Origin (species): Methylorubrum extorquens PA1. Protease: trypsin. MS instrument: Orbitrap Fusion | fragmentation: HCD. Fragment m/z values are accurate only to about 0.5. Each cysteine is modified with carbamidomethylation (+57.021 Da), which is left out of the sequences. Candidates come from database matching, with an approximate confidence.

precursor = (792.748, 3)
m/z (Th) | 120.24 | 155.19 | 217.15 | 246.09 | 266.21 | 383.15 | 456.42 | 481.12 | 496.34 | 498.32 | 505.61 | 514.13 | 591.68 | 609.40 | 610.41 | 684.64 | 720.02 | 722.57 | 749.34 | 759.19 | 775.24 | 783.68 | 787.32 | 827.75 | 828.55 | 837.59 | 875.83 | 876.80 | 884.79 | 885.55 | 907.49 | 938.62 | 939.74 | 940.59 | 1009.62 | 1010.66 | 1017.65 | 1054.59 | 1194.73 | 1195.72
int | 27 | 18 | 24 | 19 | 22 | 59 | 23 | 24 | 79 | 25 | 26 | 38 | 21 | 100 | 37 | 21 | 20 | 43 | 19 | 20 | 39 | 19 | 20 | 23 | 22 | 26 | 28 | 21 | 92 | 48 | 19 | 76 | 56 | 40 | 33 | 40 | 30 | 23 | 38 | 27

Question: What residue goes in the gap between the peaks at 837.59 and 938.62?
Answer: Here the gap is 101.03, a match for threonine (T) with its residue mass of 101.05.

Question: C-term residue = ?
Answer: Arginine, i.e. R.

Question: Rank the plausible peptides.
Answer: IMVHQPSGGFQGQATDILIHAR - 0.99

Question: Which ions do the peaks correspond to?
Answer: y2 (246.09), y3 (383.15), y4 (496.34), y6 (722.57), y7 (837.59), y8 (938.62), y9 (1009.62), y9^2 (505.61), y11 (1194.73), b9 (907.49), b10 (1054.59), b11^2 (591.68), b13^2 (684.64), b14^2 (720.02), y15-H2O^2 (783.68), a2 (217.15), y5 or b5 (609.40), b16^2 or y16-NH3^2 (827.75), y17^2 or b17^2 (884.79), imm(F) (120.24), y8 iso1 (939.74), y11 iso1 (1195.72)

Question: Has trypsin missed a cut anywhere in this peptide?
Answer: The peptide contains none.

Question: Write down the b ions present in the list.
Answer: b9, b10, b11, b13 and b14.